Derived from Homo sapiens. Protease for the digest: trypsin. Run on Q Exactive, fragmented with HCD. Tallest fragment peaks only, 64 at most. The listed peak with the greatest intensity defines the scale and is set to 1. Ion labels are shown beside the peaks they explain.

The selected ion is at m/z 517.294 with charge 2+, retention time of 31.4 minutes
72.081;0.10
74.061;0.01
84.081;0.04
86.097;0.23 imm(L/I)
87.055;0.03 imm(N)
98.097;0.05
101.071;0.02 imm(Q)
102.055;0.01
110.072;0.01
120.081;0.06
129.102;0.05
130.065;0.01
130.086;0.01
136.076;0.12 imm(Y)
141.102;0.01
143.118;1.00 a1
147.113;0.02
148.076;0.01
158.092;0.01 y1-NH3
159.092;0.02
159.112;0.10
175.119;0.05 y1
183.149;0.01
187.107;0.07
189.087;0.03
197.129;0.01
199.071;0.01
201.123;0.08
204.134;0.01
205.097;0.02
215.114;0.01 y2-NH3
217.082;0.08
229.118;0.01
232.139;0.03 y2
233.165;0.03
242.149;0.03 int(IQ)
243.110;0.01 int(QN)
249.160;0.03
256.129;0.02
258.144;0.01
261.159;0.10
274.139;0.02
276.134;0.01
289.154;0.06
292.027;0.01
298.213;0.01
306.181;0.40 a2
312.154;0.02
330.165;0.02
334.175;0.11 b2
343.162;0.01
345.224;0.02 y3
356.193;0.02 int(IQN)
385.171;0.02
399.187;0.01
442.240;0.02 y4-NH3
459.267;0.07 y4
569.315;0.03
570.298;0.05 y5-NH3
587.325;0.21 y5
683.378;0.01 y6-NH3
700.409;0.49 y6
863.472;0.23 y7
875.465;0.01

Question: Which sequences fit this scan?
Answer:
1) [Carbamidomethyl]-LYIQNLGR (85%)
2) other (15%)

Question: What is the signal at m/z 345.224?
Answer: The signal at m/z 345.224 is annotated y3: the last 3 residues (LGR), charge 1+.

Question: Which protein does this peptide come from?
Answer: Palmitoleoyl-protein carboxylesterase NOTUM (NOTUM, Q6P988), residues 362 to 369.

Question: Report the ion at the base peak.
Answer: Ion a1 is the peak at m/z 143.118: the first residue (L), charge 1+, minus CO.

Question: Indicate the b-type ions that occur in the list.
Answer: b2.